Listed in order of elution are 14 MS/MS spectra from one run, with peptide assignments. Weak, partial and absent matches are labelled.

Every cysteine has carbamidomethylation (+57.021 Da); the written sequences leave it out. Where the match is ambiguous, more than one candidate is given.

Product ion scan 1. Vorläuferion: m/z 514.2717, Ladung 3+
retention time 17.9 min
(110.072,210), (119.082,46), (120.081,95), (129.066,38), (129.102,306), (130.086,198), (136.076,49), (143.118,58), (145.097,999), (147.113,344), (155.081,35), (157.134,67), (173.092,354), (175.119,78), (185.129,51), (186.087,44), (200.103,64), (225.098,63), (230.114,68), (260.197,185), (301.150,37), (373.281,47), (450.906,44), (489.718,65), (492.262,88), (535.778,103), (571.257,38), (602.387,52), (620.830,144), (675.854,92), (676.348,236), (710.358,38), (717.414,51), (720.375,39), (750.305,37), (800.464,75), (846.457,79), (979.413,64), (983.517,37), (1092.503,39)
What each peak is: 110.072 (Imm-H), 129.102 (y1-H2O), 130.086 (y1-NH3), 145.097 (a2), 147.113 (y1), 155.081 (b2-H2O), 173.092 (b2), 186.087 (QG internal), 200.103 (AQ internal), 225.098 (SH internal), 230.114 (TQ internal), 260.197 (y2), 301.150 (b3), 373.281 (y3), 492.262 (y8++), 535.778 (y9++), 602.387 (y5), 620.830 (y11++), 675.854 (y12-H2O++), 676.348 (y12-NH3++), 717.414 (y6), 720.375 (y13++), 846.457 (y7), 983.517 (y8)
Match: TAQGLSHEDTQLLK
Posterior probability: 0.99
Not ruled out: n/a

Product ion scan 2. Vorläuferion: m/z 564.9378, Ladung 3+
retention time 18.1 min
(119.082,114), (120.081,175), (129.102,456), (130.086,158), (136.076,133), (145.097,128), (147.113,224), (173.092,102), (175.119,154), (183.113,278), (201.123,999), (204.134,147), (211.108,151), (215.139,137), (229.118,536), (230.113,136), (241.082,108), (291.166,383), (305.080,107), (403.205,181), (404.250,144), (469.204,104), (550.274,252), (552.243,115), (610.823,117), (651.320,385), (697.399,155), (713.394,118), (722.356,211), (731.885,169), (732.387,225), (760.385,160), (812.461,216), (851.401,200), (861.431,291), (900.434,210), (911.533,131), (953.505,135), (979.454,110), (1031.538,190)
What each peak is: 120.081 (Imm-F), 145.097 (AT-CO internal), 173.092 (AT internal), 175.119 (y1), 201.123 (a2), 211.108 (b2-H2O), 229.118 (b2), 403.205 (y3), 469.204 (b5-H2O), 550.274 (y4), 651.320 (y5), 722.356 (y6), 851.401 (y7), 979.454 (y8)
Match: EVGNSQVQEATFNNR
Posterior probability: 0.99
Not ruled out: n/a

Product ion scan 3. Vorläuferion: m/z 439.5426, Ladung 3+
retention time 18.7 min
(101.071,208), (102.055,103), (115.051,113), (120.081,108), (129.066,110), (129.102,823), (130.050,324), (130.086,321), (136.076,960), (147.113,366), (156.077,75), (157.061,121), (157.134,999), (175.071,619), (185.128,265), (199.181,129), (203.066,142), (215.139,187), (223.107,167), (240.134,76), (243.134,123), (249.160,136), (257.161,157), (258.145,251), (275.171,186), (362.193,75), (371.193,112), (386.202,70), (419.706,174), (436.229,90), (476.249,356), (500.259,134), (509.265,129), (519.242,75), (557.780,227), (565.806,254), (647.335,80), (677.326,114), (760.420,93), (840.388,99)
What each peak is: 101.071 (Imm-Q), 102.055 (Imm-E), 129.102 (y1-H2O), 130.086 (y1-NH3), 136.076 (Imm-Y), 147.113 (y1), 175.071 (a2), 203.066 (b2), 257.161 (y2-H2O), 258.145 (y2-NH3), 275.171 (y2), 362.193 (y5++), 386.202 (y3-H2O), 419.706 (y6++), 476.249 (y7++), 557.780 (y8++)
Match: DSYLDRYEQK
Posterior probability: 0.99
Not ruled out: n/a

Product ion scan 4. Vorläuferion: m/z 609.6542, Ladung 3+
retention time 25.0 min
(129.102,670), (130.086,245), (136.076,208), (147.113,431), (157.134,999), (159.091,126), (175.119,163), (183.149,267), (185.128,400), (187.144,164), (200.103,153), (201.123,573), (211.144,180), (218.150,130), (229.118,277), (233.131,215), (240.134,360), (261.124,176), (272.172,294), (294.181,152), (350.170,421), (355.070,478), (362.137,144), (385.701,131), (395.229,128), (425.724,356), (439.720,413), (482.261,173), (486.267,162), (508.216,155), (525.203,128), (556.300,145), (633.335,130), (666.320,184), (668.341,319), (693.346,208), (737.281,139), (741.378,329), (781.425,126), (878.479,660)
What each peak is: 129.102 (y1-H2O), 130.086 (y1-NH3), 147.113 (y1), 157.134 (a2), 159.091 (Imm-W), 183.149 (PI-CO internal), 185.128 (b2), 211.144 (PI internal), 294.181 (y2), 395.229 (y3), 439.720 (b8++), 482.261 (y4), 508.216 (PSDHA internal), 668.341 (y5), 693.346 (y12++), 741.378 (b7), 781.425 (y6), 878.479 (y7)
Match: AIEKPSDHAPIWSTFK
Posterior probability: 0.99
Not ruled out: n/a

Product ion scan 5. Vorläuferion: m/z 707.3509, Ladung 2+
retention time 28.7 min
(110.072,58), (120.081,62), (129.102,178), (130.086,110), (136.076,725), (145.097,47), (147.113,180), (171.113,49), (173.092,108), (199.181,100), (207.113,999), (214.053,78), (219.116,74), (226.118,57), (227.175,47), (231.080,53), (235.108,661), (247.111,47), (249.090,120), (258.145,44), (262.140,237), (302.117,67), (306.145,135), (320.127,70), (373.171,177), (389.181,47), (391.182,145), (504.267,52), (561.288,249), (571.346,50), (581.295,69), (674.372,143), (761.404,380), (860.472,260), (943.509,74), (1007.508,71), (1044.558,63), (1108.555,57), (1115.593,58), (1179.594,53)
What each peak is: 129.102 (y1-H2O), 130.086 (y1-NH3), 136.076 (Imm-Y), 145.097 (AT-CO internal), 147.113 (y1), 171.113 (LG internal), 173.092 (AT internal), 207.113 (a2), 219.116 (M(ox)V-CO internal), 231.080 (TM(ox)-H2O internal), 235.108 (b2), 247.111 (M(ox)V internal), 249.090 (TM(ox) internal), 258.145 (SLG internal), 262.140 (y2), 302.117 (ATM(ox)-H2O internal), 306.145 (b3), 320.127 (ATM(ox) internal), 373.171 (y3-H2O), 389.181 (b4-H2O), 391.182 (y3), 504.267 (y4), 561.288 (y5), 581.295 (y11-H2O++), 674.372 (y6), 761.404 (y7), 860.472 (y8), 943.509 (y9-CH4SO), 1007.508 (y9), 1044.558 (y10-CH4SO), 1108.555 (y10), 1115.593 (y11-CH4SO), 1179.594 (y11)
Match: AYATM(ox)VSLGIEDK
Posterior probability: 0.99
Not ruled out: n/a

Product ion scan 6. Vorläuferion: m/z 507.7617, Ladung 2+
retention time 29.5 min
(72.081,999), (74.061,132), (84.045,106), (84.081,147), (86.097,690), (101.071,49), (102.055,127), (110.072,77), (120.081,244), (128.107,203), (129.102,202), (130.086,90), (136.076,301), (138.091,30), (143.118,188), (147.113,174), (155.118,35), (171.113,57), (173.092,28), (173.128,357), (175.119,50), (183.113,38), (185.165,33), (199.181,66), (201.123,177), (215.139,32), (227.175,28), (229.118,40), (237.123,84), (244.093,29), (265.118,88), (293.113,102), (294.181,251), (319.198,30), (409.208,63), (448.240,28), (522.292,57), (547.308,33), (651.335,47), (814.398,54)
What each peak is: 72.081 (Imm-V), 74.061 (Imm-T), 84.045 (Imm-E-H2O), 84.081 (Imm-K-NH3), 86.097 (Imm-L/I), 102.055 (Imm-E), 120.081 (Imm-F), 129.102 (y1-H2O), 130.086 (y1-NH3), 136.076 (Imm-Y), 147.113 (y1), 173.128 (a2), 183.113 (b2-H2O), 201.123 (b2), 229.118 (ID internal), 237.123 (TY-CO internal), 265.118 (TY internal), 293.113 (YE internal), 294.181 (y2), 409.208 (y3), 522.292 (y4), 651.335 (y5), 814.398 (y6)
Match: VTYEIDFK
Posterior probability: 0.99
Not ruled out: n/a

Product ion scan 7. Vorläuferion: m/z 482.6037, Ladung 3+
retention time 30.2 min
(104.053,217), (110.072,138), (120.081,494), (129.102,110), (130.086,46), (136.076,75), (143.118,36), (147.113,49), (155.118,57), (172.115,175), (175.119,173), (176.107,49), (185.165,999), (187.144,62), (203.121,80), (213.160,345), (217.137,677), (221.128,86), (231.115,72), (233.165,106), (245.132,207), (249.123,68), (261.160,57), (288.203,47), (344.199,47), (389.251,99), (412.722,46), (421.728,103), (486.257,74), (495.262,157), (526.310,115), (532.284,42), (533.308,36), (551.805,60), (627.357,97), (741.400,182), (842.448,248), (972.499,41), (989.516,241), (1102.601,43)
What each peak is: 104.053 (Imm-M), 110.072 (Imm-H), 120.081 (Imm-F), 175.119 (y1), 185.165 (a2), 203.121 (VM-CO internal), 213.160 (b2), 217.137 (ML-CO internal), 221.128 (FT-CO internal), 231.115 (VM internal), 233.165 (LF-CO internal), 245.132 (ML internal), 249.123 (FT internal), 261.160 (LF internal), 288.203 (y2), 344.199 (b3), 389.251 (y3), 412.722 (y7-H2O++), 421.728 (y7++), 486.257 (y8-H2O++), 495.262 (y8++), 526.310 (y4), 551.805 (y9++), 627.357 (y5), 741.400 (y6), 842.448 (y7), 989.516 (y8), 1102.601 (y9)
Match: LVMLFTNTHTIR
Posterior probability: 0.99
Not ruled out: n/a

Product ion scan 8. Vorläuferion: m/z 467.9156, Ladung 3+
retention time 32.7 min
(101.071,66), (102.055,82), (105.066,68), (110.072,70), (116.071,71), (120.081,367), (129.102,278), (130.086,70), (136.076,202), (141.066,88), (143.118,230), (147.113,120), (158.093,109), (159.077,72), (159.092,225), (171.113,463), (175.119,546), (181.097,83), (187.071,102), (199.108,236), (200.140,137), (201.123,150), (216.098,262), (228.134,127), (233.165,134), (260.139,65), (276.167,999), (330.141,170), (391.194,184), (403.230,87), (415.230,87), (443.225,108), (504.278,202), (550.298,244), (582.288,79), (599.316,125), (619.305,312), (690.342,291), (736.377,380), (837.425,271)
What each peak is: 101.071 (Imm-Q), 143.118 (GI-CO internal), 158.093 (y1-NH3), 159.077 (AD-CO internal), 171.113 (GI internal), 175.119 (y1), 187.071 (AD internal), 200.140 (NI-CO internal), 216.098 (b2), 228.134 (NI internal), 276.167 (y2), 330.141 (b3), 391.194 (y3), 415.230 (a4), 443.225 (b4), 504.278 (y4), 582.288 (b6-NH3), 599.316 (b6), 619.305 (y5), 690.342 (y6)
Match: SQNIVGIADIDTR
Posterior probability: 0.99
Not ruled out: n/a

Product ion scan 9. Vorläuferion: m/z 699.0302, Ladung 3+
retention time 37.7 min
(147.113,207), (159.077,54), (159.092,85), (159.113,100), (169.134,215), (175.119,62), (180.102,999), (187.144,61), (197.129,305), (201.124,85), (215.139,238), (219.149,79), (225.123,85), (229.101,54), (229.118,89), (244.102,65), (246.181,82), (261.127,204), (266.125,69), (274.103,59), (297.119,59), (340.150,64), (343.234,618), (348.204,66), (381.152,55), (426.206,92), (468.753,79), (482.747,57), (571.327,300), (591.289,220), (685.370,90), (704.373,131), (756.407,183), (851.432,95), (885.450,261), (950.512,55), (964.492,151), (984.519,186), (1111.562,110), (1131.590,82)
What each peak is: 147.113 (y1), 197.129 (b2-CH4SO), 201.124 (DL-CO internal), 229.101 (PM internal), 229.118 (DL internal), 246.181 (y2), 261.127 (b2), 266.125 (HQ internal), 343.234 (y3), 348.204 (PLH internal), 381.152 (HQD internal), 426.206 (b7++), 482.747 (b8++), 571.327 (y5), 591.289 (PLHQD internal), 685.370 (y6), 704.373 (PLHQDL internal), 756.407 (y7), 885.450 (y8), 964.492 (b8), 984.519 (y9), 1111.562 (b9), 1131.590 (y10)
Match: LM(ox)PLHQDLFVEANPMPVK
Posterior probability: 0.99
Not ruled out: n/a

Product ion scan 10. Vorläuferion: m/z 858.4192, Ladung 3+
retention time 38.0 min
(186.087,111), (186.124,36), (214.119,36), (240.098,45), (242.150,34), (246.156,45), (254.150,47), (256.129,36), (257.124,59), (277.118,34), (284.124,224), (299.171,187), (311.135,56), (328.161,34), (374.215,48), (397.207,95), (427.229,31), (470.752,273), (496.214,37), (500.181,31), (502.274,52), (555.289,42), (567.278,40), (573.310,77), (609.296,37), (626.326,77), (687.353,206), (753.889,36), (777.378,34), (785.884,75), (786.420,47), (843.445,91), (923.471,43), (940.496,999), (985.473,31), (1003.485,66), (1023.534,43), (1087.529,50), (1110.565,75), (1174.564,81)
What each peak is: 186.087 (b2), 186.124 (VN-CO internal), 214.119 (VN internal), 242.150 (IQ internal), 246.156 (y2), 254.150 (PGV internal), 256.129 (TPG internal), 257.124 (QQ internal), 277.118 (FE internal), 284.124 (PGE internal), 299.171 (b3), 328.161 (QQA internal), 374.215 (y3), 397.207 (PGEL internal), 427.229 (b4), 470.752 (y9++), 502.274 (y4), 555.289 (b5), 573.310 (y5), 609.296 (b6-NH3), 626.326 (b6), 687.353 (y6), 753.889 (y15-CH4SO++), 777.378 (y15-NH3++), 785.884 (y15++), 786.420 (y7), 843.445 (y8), 923.471 (y9-NH3), 940.496 (y9), 985.473 (b9-H2O), 1003.485 (b9), 1023.534 (y10-CH4SO), 1087.529 (y10), 1110.565 (y11-CH4SO), 1174.564 (y11)
Match: NAIQQAFETPGELSM(ox)PGVNAQQAR
Posterior probability: 0.99
Not ruled out: n/a

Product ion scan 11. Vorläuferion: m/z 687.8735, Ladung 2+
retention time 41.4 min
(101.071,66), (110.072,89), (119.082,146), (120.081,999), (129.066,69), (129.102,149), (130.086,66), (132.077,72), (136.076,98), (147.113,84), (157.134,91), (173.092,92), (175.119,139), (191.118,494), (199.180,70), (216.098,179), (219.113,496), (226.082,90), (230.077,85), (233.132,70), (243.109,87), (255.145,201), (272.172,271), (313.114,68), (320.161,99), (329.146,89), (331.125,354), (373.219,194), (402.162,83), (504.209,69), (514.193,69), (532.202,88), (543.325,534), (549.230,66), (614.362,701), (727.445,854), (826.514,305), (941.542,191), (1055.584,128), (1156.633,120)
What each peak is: 101.071 (AG-CO internal), 120.081 (Imm-F), 129.066 (AG internal), 173.092 (AT internal), 175.119 (y1), 191.118 (a2), 216.098 (TN internal), 219.113 (b2), 230.077 (ND internal), 255.145 (y2-NH3), 272.172 (y2), 313.114 (TND-H2O internal), 320.161 (b3), 329.146 (NDV internal), 331.125 (TND internal), 373.219 (y3), 402.162 (ATND internal), 532.202 (b5-NH3), 543.325 (y5), 549.230 (b5), 614.362 (y6), 727.445 (y7), 826.514 (y8), 941.542 (y9), 1055.584 (y10), 1156.633 (y11)
Match: FATNDVLAGLTPR
Posterior probability: 0.99
Not ruled out: n/a

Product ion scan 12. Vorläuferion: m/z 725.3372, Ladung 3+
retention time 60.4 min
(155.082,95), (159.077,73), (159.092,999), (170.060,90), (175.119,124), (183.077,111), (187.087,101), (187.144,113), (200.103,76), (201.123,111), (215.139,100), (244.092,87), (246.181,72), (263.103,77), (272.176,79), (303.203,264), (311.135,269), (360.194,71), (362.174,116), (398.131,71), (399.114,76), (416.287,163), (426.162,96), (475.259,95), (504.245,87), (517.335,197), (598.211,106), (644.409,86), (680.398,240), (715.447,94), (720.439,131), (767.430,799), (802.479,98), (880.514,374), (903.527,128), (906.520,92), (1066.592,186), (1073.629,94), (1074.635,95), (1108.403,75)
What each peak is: 159.092 (Imm-W), 183.077 (b2-H2O), 200.103 (AQ internal), 201.123 (LS internal), 244.092 (QD internal), 246.181 (y2), 263.103 (DF internal), 303.203 (y3), 311.135 (b3-H2O), 416.287 (y4), 426.162 (b4-H2O), 517.335 (y5), 598.211 (b6-H2O), 680.398 (y6), 767.430 (y7), 880.514 (y8), 1066.592 (y9), 1108.403 (b10)
Match: EAQDGDFDTEWLSYTLGVK
Posterior probability: 0.90
Not ruled out: n/a
Apparently also in the isolation window: TIM(ox)LVPISAGVGLTSASLGVLR (3+, m/z 724.42): 175.119 (y1), 215.139 (b2), 362.174 (b3), 475.259 (b4), 644.409 (y6), 715.447 (y7), 802.479 (y8), 903.527 (y9), 1073.629 (y11)

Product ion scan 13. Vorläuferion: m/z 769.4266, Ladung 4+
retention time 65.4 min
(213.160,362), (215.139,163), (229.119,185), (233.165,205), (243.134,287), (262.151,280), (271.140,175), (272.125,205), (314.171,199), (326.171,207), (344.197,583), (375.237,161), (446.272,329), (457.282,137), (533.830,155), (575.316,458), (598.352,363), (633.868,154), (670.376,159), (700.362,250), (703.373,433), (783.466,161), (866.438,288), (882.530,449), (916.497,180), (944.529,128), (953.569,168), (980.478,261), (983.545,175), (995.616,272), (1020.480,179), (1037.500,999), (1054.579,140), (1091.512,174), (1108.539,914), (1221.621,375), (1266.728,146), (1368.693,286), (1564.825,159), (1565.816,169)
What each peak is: 575.316 (y10++), 1054.579 (b19-NH3++)
Match: LLLETVDNALLHLYM(ox)AVAKATQFMPKK
Posterior probability: 0.35
Not ruled out: LLLETVDNALLHLYMAVAKATQFM(ox)PKK (0.20); THLLQAVGNAILERKPNAKVVYMHSER (0.05)

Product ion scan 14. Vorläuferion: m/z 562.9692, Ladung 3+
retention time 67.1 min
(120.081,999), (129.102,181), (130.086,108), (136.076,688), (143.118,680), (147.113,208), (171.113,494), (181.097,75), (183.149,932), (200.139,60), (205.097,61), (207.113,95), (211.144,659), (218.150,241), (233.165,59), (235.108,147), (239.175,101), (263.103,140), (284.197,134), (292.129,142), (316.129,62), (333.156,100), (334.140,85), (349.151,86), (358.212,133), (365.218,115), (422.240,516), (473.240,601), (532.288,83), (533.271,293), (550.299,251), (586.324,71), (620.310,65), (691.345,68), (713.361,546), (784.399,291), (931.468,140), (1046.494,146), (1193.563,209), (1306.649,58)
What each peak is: 120.081 (Imm-F), 129.102 (y1-H2O), 130.086 (y1-NH3), 136.076 (Imm-Y), 143.118 (a2), 147.113 (y1), 171.113 (b2), 183.149 (LP-CO internal), 200.139 (y2-H2O), 205.097 (GF internal), 207.113 (AY-CO internal), 211.144 (LP internal), 218.150 (y2), 235.108 (AY internal), 263.103 (FD internal), 284.197 (b3), 292.129 (YQ internal), 333.156 (QGF internal), 334.140 (DFA internal), 349.151 (YQG internal), 358.212 (PLF internal), 365.218 (y3), 422.240 (y4), 473.240 (PLFD internal), 533.271 (y5-NH3), 550.299 (y5), 620.310 (PLFDF internal), 691.345 (PLFDFA internal), 713.361 (y6), 784.399 (y7), 931.468 (y8), 1046.494 (y9), 1193.563 (y10), 1306.649 (y11)
Match: GLLPLFDFAYQGFAK
Posterior probability: 0.99
Not ruled out: n/a

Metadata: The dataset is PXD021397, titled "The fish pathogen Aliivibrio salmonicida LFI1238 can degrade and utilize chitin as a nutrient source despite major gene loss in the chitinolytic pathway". The sample comes from Aliivibrio salmonicida LFI1238. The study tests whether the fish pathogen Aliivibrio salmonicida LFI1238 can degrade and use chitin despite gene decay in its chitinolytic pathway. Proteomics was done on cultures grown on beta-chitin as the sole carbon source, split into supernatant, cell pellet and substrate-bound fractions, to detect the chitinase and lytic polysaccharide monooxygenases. Cultures in minimal medium with 1% beta-chitin harvested at mid-exponential phase; supernatant, pellet and chitin-bound fractions; BugBuster lysis, TCA precipitation, short SDS-gel cleanup, in-gel trypsin digestion, C18 ZipTip; label-free LC-MS/MS on Q Exactive. Recorded for this sample: strain: LFI1238; medium: minimal medium with 1% beta-chitin as sole carbon source; time: mid-exponential phase. Protease used: trypsin. Instrument: Q Exactive; fragmentation: HCD.